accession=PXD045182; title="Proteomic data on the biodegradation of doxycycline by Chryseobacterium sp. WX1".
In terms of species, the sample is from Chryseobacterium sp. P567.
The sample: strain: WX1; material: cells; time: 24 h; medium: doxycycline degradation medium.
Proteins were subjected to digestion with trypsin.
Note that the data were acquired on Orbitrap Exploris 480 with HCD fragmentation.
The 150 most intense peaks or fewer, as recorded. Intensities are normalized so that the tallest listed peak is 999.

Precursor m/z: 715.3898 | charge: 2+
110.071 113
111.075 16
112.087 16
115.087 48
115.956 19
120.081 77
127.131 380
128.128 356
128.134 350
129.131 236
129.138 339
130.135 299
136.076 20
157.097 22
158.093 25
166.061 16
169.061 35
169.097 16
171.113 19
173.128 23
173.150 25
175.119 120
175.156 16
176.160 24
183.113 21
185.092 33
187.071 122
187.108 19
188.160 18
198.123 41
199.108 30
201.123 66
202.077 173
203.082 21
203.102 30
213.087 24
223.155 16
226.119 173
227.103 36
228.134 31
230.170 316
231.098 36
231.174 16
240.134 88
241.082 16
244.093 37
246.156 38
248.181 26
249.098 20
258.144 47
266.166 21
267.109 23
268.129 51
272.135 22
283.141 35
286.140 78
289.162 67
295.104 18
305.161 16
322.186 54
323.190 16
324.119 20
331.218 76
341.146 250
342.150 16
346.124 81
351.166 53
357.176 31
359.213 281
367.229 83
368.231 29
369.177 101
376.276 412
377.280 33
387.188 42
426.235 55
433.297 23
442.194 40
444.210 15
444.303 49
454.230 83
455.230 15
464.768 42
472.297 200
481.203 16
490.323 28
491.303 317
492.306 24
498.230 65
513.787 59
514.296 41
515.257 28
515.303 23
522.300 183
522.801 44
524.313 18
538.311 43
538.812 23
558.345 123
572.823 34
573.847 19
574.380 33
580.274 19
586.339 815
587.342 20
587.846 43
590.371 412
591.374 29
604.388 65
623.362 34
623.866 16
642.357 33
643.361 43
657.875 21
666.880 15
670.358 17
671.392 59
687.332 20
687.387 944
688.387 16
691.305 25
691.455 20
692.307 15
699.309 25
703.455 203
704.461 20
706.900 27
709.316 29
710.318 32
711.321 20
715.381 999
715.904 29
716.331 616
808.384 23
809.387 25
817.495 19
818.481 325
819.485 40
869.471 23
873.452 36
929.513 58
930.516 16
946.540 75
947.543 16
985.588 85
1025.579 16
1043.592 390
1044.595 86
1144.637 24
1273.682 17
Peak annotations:
127.13: reporter
128.13: reporter
128.13: reporter
129.13: reporter
129.14: reporter
130.14: reporter
169.06: b2-18
187.07: b2
230.17: tag ion
231.17: tag ion 13C
258.14: a3
268.13: b3-18
286.14: b3
341.15: internal PQD
342.15: internal PQD 13C
357.18: internal QDI
369.18: b4-18
376.28: y1
377.28: y1 13C
387.19: b4
426.24: internal VTPQ
442.19: internal TPQD
454.23: internal PQDI
455.23: internal PQDI 13C
464.77: y6-18^2
491.30: y2
492.31: y2 13C
513.79: y7-17^2
522.30: y7^2
522.80: y7^2 13C
572.82: y8^2
590.37: y3
591.37: y3 13C
642.36: y10-17^2
703.46: y4
704.46: y4 13C
709.32: b7-18
818.48: y5
819.49: y5 13C
929.51: y6-17
930.52: y6-17 13C
946.54: y6
947.54: y6 13C
1025.58: y7-18
1043.59: y7
1044.60: y7 13C
1144.64: y8
Proposed sequence: EGVTPQDIVDK[TMT6plex] (firm)
Modifications: a TMT 6/10/11-plex tag on K11
Elemental formula: C59[13C]4H105N14[15N]O22
Monoisotopic mass: 1428.7663 Da
Mass error: -0.9 ppm
Matched intensity: 45%
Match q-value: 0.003